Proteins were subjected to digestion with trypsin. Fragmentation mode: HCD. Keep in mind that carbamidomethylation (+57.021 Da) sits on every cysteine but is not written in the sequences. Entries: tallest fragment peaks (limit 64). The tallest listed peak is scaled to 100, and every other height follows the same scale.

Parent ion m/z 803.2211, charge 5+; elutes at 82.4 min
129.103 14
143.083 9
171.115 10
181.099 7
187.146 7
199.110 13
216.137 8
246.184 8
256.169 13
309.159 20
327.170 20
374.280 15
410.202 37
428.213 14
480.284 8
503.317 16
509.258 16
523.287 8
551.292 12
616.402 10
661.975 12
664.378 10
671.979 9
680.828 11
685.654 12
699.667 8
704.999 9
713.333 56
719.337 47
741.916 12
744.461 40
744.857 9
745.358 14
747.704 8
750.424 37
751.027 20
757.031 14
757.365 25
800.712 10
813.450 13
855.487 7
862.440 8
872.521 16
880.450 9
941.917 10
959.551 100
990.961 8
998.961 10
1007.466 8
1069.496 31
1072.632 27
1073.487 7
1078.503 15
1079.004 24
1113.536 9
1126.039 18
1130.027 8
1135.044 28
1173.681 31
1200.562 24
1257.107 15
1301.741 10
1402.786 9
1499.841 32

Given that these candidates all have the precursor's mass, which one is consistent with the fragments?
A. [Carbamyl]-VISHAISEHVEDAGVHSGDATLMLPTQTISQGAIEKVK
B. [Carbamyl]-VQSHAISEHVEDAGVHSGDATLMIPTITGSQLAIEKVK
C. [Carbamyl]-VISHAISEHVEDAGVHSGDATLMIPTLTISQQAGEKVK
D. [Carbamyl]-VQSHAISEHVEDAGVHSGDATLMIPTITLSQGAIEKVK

Best fit: A
b and y ions matched to peaks: 31 for A, 7 for B, 24 for C and 11 for D.

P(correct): 0.99
Interpreted peaks: y1-H2O+ 129.103; b1+ 143.083; y2+ 246.184; b2+ 256.169; y3+ 374.280; int PTQT 428.213; y9++ 480.284; y4+ 503.317; b9++ 509.258; b5+ 551.292; y5+ 616.402; b19+++ 661.975; b6+ 664.378; b12++ 680.828; b20+++ 685.654; b21+++ 719.337; y14-NH3++ 741.916; y7+ 744.461; b14++ 744.857; b14++ isotope 745.358; y14++ 750.424; b22+++ 757.031; b22+++ isotope 757.365; b23+++ 800.712; y8-NH3+ 855.487; b8-H2O+ 862.440; y8+ 872.521; b8+ 880.450; y9+ 959.551; b21-H2O++ 1069.496; y10+ 1072.632; b21++ 1078.503; b21++ isotope 1079.004; b22-H2O++ 1126.039; b22++ 1135.044; y11+ 1173.681; b23++ 1200.562; b24++ 1257.107; y12+ 1301.741; y13+ 1402.786; y14+ 1499.841